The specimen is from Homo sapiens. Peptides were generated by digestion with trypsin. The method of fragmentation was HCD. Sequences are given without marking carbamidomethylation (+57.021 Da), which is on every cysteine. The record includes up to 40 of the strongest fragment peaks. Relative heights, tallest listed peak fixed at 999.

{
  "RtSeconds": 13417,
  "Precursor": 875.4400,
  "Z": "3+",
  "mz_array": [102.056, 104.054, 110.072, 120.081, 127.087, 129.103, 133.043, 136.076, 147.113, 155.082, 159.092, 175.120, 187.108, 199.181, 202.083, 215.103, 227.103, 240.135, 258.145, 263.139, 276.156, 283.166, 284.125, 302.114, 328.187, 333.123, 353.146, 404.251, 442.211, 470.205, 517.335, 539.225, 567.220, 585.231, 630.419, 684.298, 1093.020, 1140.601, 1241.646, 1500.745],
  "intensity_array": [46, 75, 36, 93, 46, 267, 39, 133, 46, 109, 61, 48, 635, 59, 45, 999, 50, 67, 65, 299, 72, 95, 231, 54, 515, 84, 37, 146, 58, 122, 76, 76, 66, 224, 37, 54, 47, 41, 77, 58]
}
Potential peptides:
  DVLLPGEWDVCVTSYEMLIKEK (prob. 90%)
Monoisotopic mass: 2623.2914 Da; Precursor error: +2.6 ppm; Precursor neutral mass: 2623.298 Da
Interpreted peaks:
b2: 215.103
a2: 187.108
b3: 328.187
y1-H2O: 129.103
internal PGE: 284.125
internal PGEWD: 585.231
y3: 404.251
immonium Y: 136.076
internal PGEW: 470.205
internal PG: 155.082
y10: 1241.646
y4: 517.335
immonium M: 104.054
y2: 276.156
y2-H2O: 258.145
immonium W: 159.092
y12: 1500.745
internal WD: 302.114
internal PGEWDV: 684.298
y1: 147.113
immonium E: 102.056
internal PG-CO: 127.087
y9: 1140.601
immonium C(cam): 133.043
y5: 630.419